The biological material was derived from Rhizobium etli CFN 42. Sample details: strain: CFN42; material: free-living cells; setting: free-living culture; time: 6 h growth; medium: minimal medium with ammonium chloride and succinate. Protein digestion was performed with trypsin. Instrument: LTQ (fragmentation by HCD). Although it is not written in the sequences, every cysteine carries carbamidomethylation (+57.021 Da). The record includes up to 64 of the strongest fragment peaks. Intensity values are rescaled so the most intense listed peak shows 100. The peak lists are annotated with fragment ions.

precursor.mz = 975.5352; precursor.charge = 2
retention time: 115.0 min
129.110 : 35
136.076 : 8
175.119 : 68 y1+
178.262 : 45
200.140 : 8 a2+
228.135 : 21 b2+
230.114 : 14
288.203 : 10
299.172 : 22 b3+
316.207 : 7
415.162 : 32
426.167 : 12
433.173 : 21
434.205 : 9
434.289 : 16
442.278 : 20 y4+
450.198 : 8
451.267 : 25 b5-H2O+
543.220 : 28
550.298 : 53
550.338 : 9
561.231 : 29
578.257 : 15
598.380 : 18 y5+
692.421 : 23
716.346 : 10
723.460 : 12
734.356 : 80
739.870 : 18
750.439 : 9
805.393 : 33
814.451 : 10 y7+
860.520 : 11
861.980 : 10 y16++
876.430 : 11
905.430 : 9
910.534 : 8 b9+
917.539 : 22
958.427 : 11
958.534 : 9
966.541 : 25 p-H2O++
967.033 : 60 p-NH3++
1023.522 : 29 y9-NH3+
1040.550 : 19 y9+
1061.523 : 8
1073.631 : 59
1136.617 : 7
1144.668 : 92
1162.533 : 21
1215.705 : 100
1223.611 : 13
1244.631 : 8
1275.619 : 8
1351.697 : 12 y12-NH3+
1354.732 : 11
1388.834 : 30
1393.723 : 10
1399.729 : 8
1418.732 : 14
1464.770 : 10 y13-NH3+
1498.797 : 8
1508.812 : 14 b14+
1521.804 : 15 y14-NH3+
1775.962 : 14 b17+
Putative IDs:
- NLAIGLSQLPESERPAVR: fairly confident, 85%
Calculated monoisotopic mass: 1949.0694 Da
Matched intensity: 29%
Bond coverage: 7 of 17
Protein match: Probable alpha-glycosyltransferase protein (RHE_CH00756, Q2KC66)
Residues: 29-46